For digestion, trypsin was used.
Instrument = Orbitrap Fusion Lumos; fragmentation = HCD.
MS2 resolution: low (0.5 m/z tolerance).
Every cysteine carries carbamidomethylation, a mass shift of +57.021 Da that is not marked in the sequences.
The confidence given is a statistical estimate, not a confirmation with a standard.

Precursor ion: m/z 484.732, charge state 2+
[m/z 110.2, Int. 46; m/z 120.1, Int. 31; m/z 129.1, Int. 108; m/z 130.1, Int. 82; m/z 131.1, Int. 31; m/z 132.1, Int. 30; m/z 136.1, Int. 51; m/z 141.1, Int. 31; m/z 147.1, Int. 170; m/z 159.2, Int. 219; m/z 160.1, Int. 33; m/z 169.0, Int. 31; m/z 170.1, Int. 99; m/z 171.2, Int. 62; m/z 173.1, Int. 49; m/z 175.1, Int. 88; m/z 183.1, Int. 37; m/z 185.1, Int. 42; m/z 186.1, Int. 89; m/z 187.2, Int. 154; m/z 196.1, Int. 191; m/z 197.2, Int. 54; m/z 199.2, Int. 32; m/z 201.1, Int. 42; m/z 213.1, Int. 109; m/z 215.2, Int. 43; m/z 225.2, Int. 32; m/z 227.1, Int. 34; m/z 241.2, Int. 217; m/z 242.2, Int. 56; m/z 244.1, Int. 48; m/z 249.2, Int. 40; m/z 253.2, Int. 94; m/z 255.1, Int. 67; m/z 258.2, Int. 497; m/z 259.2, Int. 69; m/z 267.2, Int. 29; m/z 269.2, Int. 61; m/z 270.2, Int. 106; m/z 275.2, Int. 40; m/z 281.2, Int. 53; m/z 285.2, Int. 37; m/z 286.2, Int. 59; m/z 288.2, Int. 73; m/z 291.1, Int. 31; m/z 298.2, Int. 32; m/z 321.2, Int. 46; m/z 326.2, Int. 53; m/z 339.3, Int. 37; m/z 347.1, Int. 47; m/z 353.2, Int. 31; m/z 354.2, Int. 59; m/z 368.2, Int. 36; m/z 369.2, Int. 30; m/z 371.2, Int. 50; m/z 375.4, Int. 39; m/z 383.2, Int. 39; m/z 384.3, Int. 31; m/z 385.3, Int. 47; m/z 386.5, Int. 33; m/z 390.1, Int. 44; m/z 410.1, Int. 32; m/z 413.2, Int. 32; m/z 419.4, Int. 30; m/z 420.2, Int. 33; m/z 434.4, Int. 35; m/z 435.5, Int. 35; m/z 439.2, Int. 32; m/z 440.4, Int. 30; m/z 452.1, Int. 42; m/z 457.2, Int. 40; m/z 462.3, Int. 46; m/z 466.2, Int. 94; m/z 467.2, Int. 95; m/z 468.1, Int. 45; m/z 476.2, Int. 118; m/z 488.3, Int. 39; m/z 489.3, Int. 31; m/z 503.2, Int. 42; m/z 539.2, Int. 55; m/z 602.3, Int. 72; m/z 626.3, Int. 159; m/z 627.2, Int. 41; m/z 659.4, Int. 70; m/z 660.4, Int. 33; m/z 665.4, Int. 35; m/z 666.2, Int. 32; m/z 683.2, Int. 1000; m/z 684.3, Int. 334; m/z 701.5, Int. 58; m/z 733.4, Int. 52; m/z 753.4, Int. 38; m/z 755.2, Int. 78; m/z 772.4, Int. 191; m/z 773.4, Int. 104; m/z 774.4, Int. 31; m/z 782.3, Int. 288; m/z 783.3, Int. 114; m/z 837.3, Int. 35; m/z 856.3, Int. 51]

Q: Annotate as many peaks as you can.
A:
175.1	y1+
452.1	y3+
539.2	y4+
270.2	y4++
626.3	y5+
683.2	y6+
782.3	y7+
286.2	b2+
258.2	a2+
136.1	imm(Y)
627.2	y5+ 13C
684.3	y6+ 13C
783.3	y7+ 13C

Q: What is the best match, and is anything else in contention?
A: WVGSSNYR - 99%

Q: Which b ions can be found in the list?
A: b2.

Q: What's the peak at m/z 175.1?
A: Assignment for m/z 175.1: y1+, i.e. the last residue (R), charge 1+.

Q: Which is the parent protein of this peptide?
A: Isoform 2 of CLIP-associating protein 2 (Clasp2, Q8BRT1-5), residues 58 to 65 (shared; other genes: 1).

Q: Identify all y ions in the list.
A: y1, y3, y4, y5, y6 and y7.